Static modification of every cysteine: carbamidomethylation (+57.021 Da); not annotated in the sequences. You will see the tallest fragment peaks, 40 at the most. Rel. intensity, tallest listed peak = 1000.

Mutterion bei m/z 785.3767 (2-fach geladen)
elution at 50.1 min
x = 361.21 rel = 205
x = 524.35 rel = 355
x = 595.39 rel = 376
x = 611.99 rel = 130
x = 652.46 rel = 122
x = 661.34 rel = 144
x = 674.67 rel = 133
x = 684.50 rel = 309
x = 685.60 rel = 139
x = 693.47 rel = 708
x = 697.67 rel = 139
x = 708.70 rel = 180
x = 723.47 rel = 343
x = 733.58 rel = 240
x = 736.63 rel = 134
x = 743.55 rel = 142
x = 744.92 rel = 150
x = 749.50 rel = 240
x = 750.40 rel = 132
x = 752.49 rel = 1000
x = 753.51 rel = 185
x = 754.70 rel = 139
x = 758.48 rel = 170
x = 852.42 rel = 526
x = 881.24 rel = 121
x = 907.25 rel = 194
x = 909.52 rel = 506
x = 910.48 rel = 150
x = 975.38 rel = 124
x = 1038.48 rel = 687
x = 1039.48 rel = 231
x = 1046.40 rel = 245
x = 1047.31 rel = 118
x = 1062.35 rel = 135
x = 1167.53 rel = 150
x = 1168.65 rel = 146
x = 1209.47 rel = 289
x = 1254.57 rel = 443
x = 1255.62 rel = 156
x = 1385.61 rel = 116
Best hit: ALMSEEDAQAYLTK [secure]
Calculated monoisotopic mass: 1568.7392 Da; Share of listed intensity explained: 56%; Bond coverage: 9 of 13; Order not shown by the fragments: A1-L2, D7-A8, L12-K14
Labelled peaks:
x = 361.21 rel = 205 label = y3
x = 524.35 rel = 355 label = y4
x = 595.39 rel = 376 label = y5
x = 611.99 rel = 130 label = unknown
x = 652.46 rel = 122 label = unknown
x = 661.34 rel = 144 label = b6
x = 674.67 rel = 133 label = unknown
x = 684.50 rel = 309 label = y12-H2O++
x = 685.60 rel = 139 label = unknown
x = 693.47 rel = 708 label = y12++
x = 697.67 rel = 139 label = unknown
x = 708.70 rel = 180 label = unknown
x = 723.47 rel = 343 label = y6
x = 733.58 rel = 240 label = unknown
x = 736.63 rel = 134 label = unknown
x = 743.55 rel = 142 label = unknown
x = 744.92 rel = 150 label = unknown
x = 749.50 rel = 240 label = unknown
x = 750.40 rel = 132 label = unknown
x = 752.49 rel = 1000 label = unknown
x = 753.51 rel = 185 label = unknown
x = 754.70 rel = 139 label = unknown
x = 758.48 rel = 170 label = unknown
x = 852.42 rel = 526 label = unknown
x = 881.24 rel = 121 label = unknown
x = 907.25 rel = 194 label = unknown
x = 909.52 rel = 506 label = y8
x = 910.48 rel = 150 label = y8 M+1
x = 975.38 rel = 124 label = b9
x = 1038.48 rel = 687 label = y9
x = 1039.48 rel = 231 label = y9 M+1
x = 1046.40 rel = 245 label = b10
x = 1047.31 rel = 118 label = b10 M+1
x = 1062.35 rel = 135 label = unknown
x = 1167.53 rel = 150 label = y10
x = 1168.65 rel = 146 label = unknown
x = 1209.47 rel = 289 label = b11
x = 1254.57 rel = 443 label = y11
x = 1255.62 rel = 156 label = y11 M+1
x = 1385.61 rel = 116 label = y12

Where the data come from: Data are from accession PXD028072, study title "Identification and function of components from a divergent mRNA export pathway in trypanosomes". Taxon: Trypanosoma cruzi Dm28c. Digestion: trypsin. Analysis was carried out on LTQ Orbitrap XL ETD. The fragment scans are low resolution (about ±0.5 m/z).